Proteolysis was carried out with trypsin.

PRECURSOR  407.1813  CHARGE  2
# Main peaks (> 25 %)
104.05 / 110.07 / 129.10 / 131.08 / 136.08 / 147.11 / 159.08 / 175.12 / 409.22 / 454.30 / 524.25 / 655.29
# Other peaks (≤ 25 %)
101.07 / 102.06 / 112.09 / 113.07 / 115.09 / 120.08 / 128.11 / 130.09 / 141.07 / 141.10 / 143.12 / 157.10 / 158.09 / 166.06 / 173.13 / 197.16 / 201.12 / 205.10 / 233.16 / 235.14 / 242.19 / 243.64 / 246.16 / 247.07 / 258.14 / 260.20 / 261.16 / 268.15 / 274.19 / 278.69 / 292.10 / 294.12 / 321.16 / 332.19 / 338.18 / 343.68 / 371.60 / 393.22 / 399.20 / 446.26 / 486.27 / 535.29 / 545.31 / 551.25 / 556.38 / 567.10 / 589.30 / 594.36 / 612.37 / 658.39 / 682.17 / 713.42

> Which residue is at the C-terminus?
Arginine (R).

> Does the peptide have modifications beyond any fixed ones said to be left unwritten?
Negative.

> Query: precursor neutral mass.
The value is 812.348 Da, the product of (m/z − 1.00728) and 2.

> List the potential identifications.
{"GTMDAYR": 0.99}

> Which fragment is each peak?
175.12,y1
338.18,y2
409.22,y3
524.25,y4
655.29,y5
159.08,b2
158.09,y1-NH3
321.16,y2-NH3
141.07,b2-H2O
131.08,a2
247.07,int MD
104.05,imm M
112.09,imm R-NH3
136.08,imm Y

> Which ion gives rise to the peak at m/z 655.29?
Peak m/z 655.29 -> y5: the last 5 residues (MDAYR), charge 1+.

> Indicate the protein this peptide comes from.
Putative mitochondrial transporter UCP3 (Ucp3, P56501), residues 157 to 163.

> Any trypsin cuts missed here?
No missed cleavages.

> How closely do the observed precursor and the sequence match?
Calculated m/z: 407.1816; error: -0.8 ppm.